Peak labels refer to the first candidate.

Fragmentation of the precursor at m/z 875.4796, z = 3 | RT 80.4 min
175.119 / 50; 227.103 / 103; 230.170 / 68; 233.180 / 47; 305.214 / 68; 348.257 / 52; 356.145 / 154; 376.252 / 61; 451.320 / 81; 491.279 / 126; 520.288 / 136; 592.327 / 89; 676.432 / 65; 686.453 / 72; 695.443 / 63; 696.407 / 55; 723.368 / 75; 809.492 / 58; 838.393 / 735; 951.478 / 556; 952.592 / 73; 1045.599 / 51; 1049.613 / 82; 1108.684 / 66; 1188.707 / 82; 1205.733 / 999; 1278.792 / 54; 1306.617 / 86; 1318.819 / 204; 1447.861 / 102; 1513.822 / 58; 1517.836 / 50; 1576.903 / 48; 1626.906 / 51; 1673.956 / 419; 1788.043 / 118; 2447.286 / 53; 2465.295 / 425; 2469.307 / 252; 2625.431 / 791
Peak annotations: 175.119 is y1 +R, 520.288 is y4 +PFT, 952.592 is y5 +K(tmtpro), 1108.684 is y7 +GV, 1205.733 is y8 +P, 1318.819 is y9 +L, 1447.861 is y10 +E, 1576.903 is y11 +E, 1673.956 is y12 +P, 376.252 is b1 +(tmtpro)-A, 491.279 is b2 +D, 592.327 is b3 +T, 723.368 is b4 +M, 838.393 is b5 +D, 951.478 is b6 +L, 1306.617 is b9 +PEE, 1188.707 is y8-NH3, 348.257 is a1, 227.103 is internal PE, 356.145 is internal PEE, 686.453 is internal PGVK(tmtpro), 305.214 is intact tag
Best match: (tmtpro)-ADTMDLPEELPGVK(tmtpro)PFTR
P(correct): 0.99
Other contenders: none
Modifications: a TMTpro tag on the N-terminus and a TMTpro tag on K14 | Mass error: -0.3 ppm | Share of listed intensity explained: 64% | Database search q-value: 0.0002 | From protein: Methylmalonyl-CoA mutase, mitochondrial (Mmut, D3ZKG1) | Residues: 159-176 | Organism: Rattus norvegicus | Observed mass: 2623.417 Da | Order taken from the database: G12-V13, P15-T17

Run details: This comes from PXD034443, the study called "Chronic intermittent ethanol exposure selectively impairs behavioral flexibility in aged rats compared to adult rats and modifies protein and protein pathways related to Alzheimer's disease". organism=Rattus norvegicus. Recorded for this sample: material: hippocampus; time: aged (70 weeks old at start); tmt mix: ethanol gavage and water gavage rats; fraction: 1. Proteolysis: trypsin. What were the spectra measured on? Q Exactive HF.